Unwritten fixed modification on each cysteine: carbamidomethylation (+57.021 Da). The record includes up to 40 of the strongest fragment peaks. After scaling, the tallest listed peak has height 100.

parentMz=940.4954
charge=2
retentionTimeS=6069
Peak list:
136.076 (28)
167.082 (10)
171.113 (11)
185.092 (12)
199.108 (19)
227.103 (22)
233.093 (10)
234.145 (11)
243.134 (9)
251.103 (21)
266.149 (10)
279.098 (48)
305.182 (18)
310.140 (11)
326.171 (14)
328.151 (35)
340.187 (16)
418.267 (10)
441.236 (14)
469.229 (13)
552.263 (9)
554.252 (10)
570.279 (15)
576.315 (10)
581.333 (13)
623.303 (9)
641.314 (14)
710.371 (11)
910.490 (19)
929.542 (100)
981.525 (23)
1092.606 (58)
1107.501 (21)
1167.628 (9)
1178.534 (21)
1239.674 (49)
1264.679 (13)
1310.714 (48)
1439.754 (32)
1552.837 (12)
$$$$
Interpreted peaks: y9 at 929.542 | y10 +Y at 1092.606 | y11 +F at 1239.674 | y12 +A at 1310.714 | y13 +E at 1439.754 | y14 +L at 1552.837 | b2 +TP at 199.108 | b3 +E at 328.151 | b4 +L at 441.236 | b5 +E at 570.279 | b6 +A at 641.314 | b3-H2O at 310.140 | b5-H2O at 552.263 | b6-H2O at 623.303 | a2 at 171.113 | internal-PE at 227.103 | internal-EL at 243.134 | internal-PEL at 340.187 | internal-PELE at 469.229 | Imm-Y at 136.076
Possible identities: {"TPELEAFYPTSVLVTGR": 0.90}
Share of listed intensity explained: 63%; Bonds covered: 7 of 16; Measured neutral mass: 1878.976 Da; Stretches of unproven order: T1-P2, P9-R17
Likely co-fragmented peptide: YDVPIDLHADETDAPSVASLEYIASK, charge 3, m/z 940.46; its peaks: y2 at 234.145 | b2 at 279.098 | y3 at 305.182 | y4 at 418.267 | y5 at 581.333 | y6 at 710.371 | y8 at 910.490 | y9 at 981.525 | y11 at 1167.628 | y12 at 1264.679

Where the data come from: Sample source (organism): Moorella thermoacetica ATCC 39073. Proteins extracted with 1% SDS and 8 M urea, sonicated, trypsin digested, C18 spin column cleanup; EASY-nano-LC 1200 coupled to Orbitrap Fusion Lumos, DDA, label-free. Recorded for this sample: strain: ATCC 39073. Digestion: trypsin. The fragmentation method was HCD, and the measurements were made on Orbitrap Fusion Lumos.